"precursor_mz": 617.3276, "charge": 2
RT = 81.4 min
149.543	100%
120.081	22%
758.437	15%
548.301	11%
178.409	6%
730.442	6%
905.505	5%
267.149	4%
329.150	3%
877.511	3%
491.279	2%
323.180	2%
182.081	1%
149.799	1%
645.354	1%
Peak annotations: {"182.081": "y1 +Y", "329.150": "y2 +F", "491.279": "b2 +(+304.21)-GE", "548.301": "b3 +G", "645.354": "b4 +P", "758.437": "b5 +I", "905.505": "b6 +F", "730.442": "a5", "877.511": "a6", "120.081": "F immonium"}
Suggested sequence: (+304.21)-GEGPIFFY
Estimated confidence: firm, 99%
Modified residues: a TMTpro tag on the N-terminus; Molecular formula: C55[13C]7H85N9[15N]2O15; Theoretical neutral mass: 1232.6402 Da; Mass error: +0.3 ppm; Cleavages seen: 6 of 7; Protein: Dipeptidyl peptidase 2 (DPP7, Q9UHL4); Position in protein: 67-74; Specificity: one end was not made by the enzyme; Stretches of unproven order: G1-E2

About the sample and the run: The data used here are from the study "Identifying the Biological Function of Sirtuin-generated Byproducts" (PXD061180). Taxonomy: Homo sapiens. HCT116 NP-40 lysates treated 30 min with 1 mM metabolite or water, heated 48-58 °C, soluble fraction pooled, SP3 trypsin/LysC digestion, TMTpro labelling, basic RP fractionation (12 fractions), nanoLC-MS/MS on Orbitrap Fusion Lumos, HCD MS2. The sample: strain: HCT116; material: cell lysate; extract: soluble fraction after 48-58 °C heat gradient; multiplexed treatments: water control, O-acetyl-ADP-ribose, ADP-ribose, nicotinamide, NAD, AMP (1 mM each). The digestion used trypsin. For these measurements the instrument was Orbitrap Fusion Lumos and fragmentation was done by HCD.